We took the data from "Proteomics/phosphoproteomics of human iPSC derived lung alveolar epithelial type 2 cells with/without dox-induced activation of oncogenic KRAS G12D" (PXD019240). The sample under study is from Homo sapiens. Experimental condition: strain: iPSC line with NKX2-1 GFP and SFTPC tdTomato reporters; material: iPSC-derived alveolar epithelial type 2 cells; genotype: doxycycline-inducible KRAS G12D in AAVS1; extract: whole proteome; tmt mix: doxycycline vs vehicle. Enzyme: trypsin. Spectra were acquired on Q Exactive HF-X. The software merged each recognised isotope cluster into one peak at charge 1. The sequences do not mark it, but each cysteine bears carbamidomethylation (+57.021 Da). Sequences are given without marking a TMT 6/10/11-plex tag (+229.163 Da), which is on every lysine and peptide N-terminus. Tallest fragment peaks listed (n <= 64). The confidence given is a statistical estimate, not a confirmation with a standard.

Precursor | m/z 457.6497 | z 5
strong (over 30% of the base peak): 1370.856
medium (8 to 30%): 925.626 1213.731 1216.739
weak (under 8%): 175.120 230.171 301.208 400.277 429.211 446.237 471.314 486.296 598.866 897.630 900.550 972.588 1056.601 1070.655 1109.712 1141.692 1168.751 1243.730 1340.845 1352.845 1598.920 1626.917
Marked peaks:
- tag ion, 230.171
- y1, 175.120
- a10, 1598.920
- b10, 1626.917
Leading candidate: SFKHTQRPGEPEEGAR
ID confidence: 60%